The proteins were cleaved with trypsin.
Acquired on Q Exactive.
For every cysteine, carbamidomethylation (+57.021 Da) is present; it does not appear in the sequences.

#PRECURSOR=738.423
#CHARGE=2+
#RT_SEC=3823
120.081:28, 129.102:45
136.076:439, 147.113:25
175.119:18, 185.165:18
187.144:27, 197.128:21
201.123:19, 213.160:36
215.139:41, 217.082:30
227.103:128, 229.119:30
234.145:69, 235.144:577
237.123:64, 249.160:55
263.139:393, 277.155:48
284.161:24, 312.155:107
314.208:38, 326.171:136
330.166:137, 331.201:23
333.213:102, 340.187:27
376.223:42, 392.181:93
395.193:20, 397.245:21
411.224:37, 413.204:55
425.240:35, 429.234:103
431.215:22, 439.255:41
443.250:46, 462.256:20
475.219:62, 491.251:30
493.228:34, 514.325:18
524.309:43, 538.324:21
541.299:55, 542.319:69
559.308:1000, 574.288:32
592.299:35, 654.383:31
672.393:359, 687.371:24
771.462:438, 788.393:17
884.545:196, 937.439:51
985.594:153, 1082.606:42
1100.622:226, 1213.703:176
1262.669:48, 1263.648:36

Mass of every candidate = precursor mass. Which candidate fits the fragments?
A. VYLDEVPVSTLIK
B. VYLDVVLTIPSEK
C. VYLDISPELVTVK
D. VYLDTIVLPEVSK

Best fit: D
Count of matched b and y ions: 7 for A, 7 for B, 7 for C and 15 for D.

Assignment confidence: confident
Ions assigned: y(1)-H2O = 129.102 | imm. Y = 136.076 | y(1) = 147.113 | int(IV-CO) = 185.165 | int(TI-CO) = 187.144 | int(TI-H2O) = 197.128 | int(LD-CO) = 201.123 | int(IV) = 213.160 | int(TI) = 215.139 | int(DT) = 217.082 | int(PE) = 227.103 | int(LD) = 229.119 | y(2) = 234.145 | a(2) = 235.144 | int(YL-CO) = 249.160 | b(2) = 263.139 | int(YL) = 277.155 | int(LDT-H2O) = 312.155 | int(TIV) = 314.208 | int(PEV) = 326.171 | int(LDT) = 330.166 | y(3) = 333.213 | int(LPE) = 340.187 | b(3) = 376.223 | int(YLD) = 392.181 | int(PEVS) = 413.204 | int(DTIV) = 429.234 | int(VLPE) = 439.255 | int(LDTI) = 443.250 | y(4) = 462.256 | b(4) = 491.251 | int(YLDT) = 493.228 | y(5)-H2O = 541.299 | y(5) = 559.308 | b(5)-H2O = 574.288 | b(5) = 592.299 | y(6)-H2O = 654.383 | y(6) = 672.393 | b(6)-H2O = 687.371 | y(7) = 771.462 | y(8) = 884.545 | y(9) = 985.594 | y(10)-H2O = 1082.606 | y(10) = 1100.622 | y(11) = 1213.703